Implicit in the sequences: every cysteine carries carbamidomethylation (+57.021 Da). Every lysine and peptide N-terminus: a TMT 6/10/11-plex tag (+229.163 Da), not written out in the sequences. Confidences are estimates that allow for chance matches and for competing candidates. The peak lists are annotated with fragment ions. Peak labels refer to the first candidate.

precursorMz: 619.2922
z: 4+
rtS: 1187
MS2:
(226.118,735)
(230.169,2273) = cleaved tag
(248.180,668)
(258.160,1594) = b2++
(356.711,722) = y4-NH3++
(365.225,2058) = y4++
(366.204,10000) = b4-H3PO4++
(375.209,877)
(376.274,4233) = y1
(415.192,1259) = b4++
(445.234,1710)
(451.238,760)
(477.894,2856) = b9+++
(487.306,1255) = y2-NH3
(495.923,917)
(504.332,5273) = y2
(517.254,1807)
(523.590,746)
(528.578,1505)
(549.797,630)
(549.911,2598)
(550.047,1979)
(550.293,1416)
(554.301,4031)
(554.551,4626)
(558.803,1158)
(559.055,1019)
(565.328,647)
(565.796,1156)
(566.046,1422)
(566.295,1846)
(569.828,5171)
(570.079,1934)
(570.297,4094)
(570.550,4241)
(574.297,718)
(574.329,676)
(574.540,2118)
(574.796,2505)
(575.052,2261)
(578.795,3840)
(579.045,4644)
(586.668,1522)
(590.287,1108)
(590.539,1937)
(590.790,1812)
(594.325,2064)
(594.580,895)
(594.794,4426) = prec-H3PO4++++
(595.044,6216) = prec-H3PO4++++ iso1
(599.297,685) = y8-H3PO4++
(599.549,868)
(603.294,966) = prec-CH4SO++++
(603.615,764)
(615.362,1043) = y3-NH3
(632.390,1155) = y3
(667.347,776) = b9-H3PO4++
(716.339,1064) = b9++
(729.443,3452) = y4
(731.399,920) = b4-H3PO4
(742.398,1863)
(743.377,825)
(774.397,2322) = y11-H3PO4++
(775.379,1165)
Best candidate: ERFS[Phospho]PPRHDM[Oxidation]S[Phospho]PQQK
Posterior probability: 99%
Alternative assignments: n/a
Elemental formula: C94[13C]8H164N28[15N]2O35P2S
Theoretical neutral mass: 2473.1380 Da
Matched intensity: 41%
Bond coverage: 7 of 14
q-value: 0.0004
Protein's organism: Danio rerio
Residues the ladder does not order: E1-R2, F3-S4, P5-D9, M10-S11

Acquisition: Sample from Danio rerio. Conditions of this sample: material: liver; extract: IMAC phosphopeptide enrichment; tmt mix: wild type and elovl6 knockout livers. Enzyme used for proteolysis: trypsin. MS/MS on Q Exactive Plus, fragmentation by HCD.